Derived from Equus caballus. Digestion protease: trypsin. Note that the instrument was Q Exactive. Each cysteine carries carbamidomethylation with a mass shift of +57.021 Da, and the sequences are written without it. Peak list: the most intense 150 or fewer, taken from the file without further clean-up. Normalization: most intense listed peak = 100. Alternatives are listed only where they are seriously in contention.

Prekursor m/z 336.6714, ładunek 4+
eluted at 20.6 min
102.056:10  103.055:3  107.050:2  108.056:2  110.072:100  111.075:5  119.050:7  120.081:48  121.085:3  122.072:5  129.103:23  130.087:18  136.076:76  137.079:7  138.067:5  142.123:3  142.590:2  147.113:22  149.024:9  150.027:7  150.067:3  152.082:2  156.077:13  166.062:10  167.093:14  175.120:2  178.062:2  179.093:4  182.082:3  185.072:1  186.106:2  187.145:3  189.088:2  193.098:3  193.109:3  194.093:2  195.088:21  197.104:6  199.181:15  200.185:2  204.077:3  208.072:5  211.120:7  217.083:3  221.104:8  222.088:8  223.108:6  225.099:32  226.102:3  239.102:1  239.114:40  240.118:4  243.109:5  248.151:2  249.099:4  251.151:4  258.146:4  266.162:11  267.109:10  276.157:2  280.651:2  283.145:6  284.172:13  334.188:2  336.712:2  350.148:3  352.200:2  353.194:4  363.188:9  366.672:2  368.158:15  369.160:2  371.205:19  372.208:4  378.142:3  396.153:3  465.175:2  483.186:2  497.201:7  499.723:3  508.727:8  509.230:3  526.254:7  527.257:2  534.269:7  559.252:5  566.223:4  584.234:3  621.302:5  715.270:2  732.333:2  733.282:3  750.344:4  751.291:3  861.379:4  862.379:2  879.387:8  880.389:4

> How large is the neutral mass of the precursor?
The calculation (m/z − 1.00728) × 4 returns 1342.656 Da.

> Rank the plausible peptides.
LITHEESYSHK
Match probability: 99%

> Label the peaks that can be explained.
y1 at 147.113, y2 at 284.172, y2^2 at 142.590, y3 at 371.205, y3^2 at 186.106, y4 at 534.269, y5 at 621.302, y6 at 750.344, y7 at 879.387, y8^2 at 508.727, y9^2 at 559.252, y1-H2O at 129.103, y1-NH3 at 130.087, y2-H2O at 266.162, y3-H2O at 353.194, y6-H2O at 732.333, y6-H2O^2 at 366.672, y7-H2O at 861.379, y8-H2O^2 at 499.723, a2 at 199.181, int ES-CO at 189.088, int SH-CO at 197.104, int TH-CO at 211.120, int ES at 217.083, int TH-H2O at 221.104, int SH at 225.099, int TH at 239.114, int HE-H2O at 249.099, int HE at 267.109, int ITH-H2O at 334.188, int THE-H2O at 350.148, int ITH at 352.200, int THE at 368.158, int HEE-H2O at 378.142, int HEE at 396.153, int HEES at 483.186, int THEE at 497.201, Imm-E at 102.056, Imm-H at 110.072, Imm-Y at 136.076, Imm-H iso1 at 111.075, Imm-Y iso1 at 137.079, a2 iso1 at 200.185, int SH iso1 at 226.102, int TH iso1 at 240.118, int THE iso1 at 369.160, y3 iso1 at 372.208, y8^2 iso1 at 509.230, y7-H2O iso1 at 862.379, y7 iso1 at 880.389

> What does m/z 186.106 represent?
m/z 186.106, ion y3^2, the last 3 residues (SHK), charge 2+.

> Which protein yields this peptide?
Complement factor H (CFH, F7E3H8), residues 766 to 776.

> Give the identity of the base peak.
m/z 110.072 is labelled Imm-H, which refers to the immonium ion of histidine.

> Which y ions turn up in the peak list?
y1, y2, y3, y4, y5, y6, y7, y8 and y9.